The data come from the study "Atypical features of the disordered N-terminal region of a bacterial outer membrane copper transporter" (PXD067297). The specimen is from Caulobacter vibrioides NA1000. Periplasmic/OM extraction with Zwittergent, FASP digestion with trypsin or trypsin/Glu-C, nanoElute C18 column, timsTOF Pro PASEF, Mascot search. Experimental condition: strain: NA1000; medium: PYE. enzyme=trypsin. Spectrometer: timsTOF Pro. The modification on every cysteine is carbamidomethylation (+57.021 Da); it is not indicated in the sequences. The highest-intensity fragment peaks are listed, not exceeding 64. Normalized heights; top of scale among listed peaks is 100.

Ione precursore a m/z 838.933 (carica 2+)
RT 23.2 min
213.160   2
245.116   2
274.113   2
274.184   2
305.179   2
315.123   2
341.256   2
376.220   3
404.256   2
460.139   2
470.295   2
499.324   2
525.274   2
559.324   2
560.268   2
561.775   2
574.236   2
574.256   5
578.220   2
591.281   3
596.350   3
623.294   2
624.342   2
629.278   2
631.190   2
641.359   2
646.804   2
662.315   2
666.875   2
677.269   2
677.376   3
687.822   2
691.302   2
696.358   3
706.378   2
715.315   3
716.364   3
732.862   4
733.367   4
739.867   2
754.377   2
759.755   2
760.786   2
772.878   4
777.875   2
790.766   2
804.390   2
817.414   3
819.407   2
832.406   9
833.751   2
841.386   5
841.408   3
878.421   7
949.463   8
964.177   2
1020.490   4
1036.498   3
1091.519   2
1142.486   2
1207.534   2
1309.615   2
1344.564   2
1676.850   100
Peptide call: IVGVTGNPGQTNYAASK
How sure: 0.70
What each peak is: 213.160 [b2], 305.179 [y3], 376.220 [y4], 470.295 [b5], 624.342 [b7-NH3], 641.359 [b7], 732.862 [y15^2], 733.367 [y15^2 13C], 754.377 [y7], 1036.498 [y10], 1676.850 [precursor]